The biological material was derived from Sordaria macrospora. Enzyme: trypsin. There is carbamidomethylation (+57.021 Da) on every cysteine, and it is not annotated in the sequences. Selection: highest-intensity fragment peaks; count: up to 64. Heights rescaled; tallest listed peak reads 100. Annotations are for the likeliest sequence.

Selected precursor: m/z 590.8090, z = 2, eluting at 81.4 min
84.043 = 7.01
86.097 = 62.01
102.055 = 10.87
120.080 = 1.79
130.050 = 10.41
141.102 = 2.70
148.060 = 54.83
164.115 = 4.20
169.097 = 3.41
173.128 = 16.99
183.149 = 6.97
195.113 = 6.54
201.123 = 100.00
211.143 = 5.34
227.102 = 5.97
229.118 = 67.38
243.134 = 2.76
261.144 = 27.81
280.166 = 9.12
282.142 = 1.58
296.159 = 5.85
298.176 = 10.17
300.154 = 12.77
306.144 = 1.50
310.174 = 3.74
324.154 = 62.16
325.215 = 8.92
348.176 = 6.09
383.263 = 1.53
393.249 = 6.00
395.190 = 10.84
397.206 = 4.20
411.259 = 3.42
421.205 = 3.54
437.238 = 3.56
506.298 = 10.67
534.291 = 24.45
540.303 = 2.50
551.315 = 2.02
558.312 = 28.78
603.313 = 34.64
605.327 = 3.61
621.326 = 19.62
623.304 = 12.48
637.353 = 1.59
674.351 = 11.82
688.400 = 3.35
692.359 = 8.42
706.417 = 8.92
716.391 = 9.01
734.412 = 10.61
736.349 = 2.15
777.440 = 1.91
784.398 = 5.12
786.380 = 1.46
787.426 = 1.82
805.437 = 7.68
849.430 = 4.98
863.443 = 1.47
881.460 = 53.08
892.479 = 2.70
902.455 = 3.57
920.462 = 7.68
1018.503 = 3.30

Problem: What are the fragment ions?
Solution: 148.060 [y1]; 261.144 [y2]; 348.176 [y3]; 558.312 [y5]; 881.460 [y8]; 229.118 [b2]; 300.154 [b3]; 397.206 [b4]; 623.304 [b6]; 920.462 [b9]; 130.050 [y1-H2O]; 243.134 [y2-H2O]; 540.303 [y5-H2O]; 863.443 [y8-H2O]; 282.142 [b3-H2O]; 902.455 [b9-H2O]; 201.123 [a2]; 892.479 [a9]; 141.102 [int(AP-CO)]; 169.097 [int(AP)]; 183.149 [int(PL-CO)]; 195.113 [int(PP)]; 211.143 [int(PL)]; 227.102 [int(PE)]; 280.166 [int(PLS-H2O)]; 298.176 [int(PLS)]; 306.144 [int(PPE-H2O)]; 324.154 [int(PPE)]; 395.190 [int(APPE)]; 411.259 [int(PLSL)]; 421.205 [int(PPEP)]; 437.238 [int(PEPL)]; 534.291 [int(PPEPL)]; 621.326 [int(PPEPLS)]; 637.353 [int(PEPLSL)]; 84.043 [E-H2O immonium]; 86.097 [L/I immonium]; 102.055 [E immonium]

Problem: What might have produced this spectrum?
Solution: DIAPPEPLSLE
Confidence in the match: 0.99

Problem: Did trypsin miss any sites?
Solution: No missed cleavages.

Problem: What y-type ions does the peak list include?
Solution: y1, y2, y3, y5 and y8.

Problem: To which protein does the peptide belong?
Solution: BTB domain-containing protein (SMACR_07310, A0A8S8ZHR1), residues 650 to 660.